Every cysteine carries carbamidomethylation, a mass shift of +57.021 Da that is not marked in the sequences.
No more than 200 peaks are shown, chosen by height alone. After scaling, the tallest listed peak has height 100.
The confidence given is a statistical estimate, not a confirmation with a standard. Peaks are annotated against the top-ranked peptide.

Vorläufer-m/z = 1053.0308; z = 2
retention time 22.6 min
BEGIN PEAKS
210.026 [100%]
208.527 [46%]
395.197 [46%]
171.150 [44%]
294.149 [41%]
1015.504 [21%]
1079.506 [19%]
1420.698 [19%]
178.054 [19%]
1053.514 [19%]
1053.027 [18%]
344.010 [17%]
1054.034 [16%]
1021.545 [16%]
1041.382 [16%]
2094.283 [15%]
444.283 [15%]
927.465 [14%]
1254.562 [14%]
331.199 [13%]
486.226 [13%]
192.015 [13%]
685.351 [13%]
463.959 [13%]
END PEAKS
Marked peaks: 294.149 -> y2, 395.197 -> y3, 1079.506 -> y10, 1420.698 -> y13, 486.226 -> b5, 685.351 -> b7, 331.199 -> y3-CH4SO, 444.283 -> y4-CH4SO, 1015.504 -> y10-CH4SO, 171.150 -> a2, 1053.027 -> precursor++
ID: VVGN(+0.98)DKALEVGNADDVLTM(+15.99)K
How sure: 80%
Precursor neutral mass: 2104.047 Da

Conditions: enzyme=trypsin. Measured on Q Exactive HF (HCD).